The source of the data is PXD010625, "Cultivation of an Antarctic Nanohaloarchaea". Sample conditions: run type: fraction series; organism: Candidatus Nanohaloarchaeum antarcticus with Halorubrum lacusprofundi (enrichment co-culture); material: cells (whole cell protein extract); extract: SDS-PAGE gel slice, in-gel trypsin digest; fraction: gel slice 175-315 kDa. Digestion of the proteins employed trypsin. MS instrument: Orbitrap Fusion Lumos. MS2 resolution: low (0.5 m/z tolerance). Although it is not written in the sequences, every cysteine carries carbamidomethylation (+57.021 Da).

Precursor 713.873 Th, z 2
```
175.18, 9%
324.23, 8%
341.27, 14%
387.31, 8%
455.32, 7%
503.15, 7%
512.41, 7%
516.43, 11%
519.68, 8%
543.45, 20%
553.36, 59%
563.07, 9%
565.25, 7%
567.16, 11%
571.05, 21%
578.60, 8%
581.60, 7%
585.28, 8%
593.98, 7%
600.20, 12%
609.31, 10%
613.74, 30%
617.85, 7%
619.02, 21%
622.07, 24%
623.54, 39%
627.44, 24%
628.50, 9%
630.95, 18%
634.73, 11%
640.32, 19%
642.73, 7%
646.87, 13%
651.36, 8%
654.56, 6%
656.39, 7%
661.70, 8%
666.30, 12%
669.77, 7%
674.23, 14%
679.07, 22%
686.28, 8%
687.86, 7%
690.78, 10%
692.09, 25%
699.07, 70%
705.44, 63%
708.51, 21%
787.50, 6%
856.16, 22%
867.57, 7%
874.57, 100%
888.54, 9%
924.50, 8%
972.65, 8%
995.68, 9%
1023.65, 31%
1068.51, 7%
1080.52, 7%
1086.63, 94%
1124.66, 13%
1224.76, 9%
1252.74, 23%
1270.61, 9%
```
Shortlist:
* SPRPDSLNGVTQR (0.99)
Modifications: none
Chemical formula: C58H99N21O21
Monoisotopic mass: 1425.7324 Da
Intensity explained: 43%
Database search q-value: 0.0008
Observed mass: 1425.731 Da
Fragment annotation:
y1	175.18
b3-NH3	324.23
b3	341.27
y3-NH3	387.31
b10(2+)	512.41
y5-NH3	543.45
b5	553.36
b11(2+)	563.07
y11(2+)	622.07
b6	640.32
y6-H2O	656.39
y7	787.50
b8	867.57
y8	874.57
b9	924.50
y9-NH3	972.65
b10	1023.65
y10-H2O	1068.51
y10	1086.63
b11	1124.66
y11-H2O or a12	1224.76
b12	1252.74